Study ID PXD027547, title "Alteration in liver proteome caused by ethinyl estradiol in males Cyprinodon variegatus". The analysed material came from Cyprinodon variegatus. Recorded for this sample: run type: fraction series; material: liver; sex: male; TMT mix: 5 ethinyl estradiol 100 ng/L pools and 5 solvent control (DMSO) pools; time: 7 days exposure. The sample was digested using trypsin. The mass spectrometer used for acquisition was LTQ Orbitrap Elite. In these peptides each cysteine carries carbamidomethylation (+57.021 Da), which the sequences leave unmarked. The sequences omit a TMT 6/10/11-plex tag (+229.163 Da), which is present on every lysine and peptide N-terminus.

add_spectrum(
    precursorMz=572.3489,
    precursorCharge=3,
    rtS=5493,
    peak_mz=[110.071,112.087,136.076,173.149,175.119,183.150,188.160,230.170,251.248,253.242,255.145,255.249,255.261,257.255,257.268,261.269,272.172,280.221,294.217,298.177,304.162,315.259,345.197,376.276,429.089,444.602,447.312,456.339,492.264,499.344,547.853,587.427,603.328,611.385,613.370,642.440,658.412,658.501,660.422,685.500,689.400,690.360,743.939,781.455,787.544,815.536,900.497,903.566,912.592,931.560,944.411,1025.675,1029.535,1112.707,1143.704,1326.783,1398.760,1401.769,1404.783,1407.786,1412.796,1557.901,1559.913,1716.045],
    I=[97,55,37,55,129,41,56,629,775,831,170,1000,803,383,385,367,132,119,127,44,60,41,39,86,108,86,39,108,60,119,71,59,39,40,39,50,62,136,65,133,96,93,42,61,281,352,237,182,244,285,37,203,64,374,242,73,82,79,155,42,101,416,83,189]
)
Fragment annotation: [(230.170, "intact tag"), (1112.707, "b6"), (815.536, "b3"), (787.544, "a3"), (912.592, "b4"), (900.497, "y8"), (1025.675, "b5"), (255.145, "y2-NH3"), (658.501, "a2"), (272.172, "y2"), (175.119, "y1"), (294.217, "b1++"), (690.360, "y6"), (1326.783, "b8-H2O"), (547.853, "b6-H2O++"), (1029.535, "y9"), (587.427, "b1"), (112.087, "immonium R-NH3"), (298.177, "internal PIS"), (613.370, "b7-H2O++"), (603.328, "y5")]
Leading candidate: KVEPISMTVPR (99%)
Chemical formula: C71[13C]8H137N17[15N]2O20S | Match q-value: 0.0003 | Organism: Cyprinodon variegatus | Observed mass: 1714.025 Da | Residues the ladder does not order: M7-V9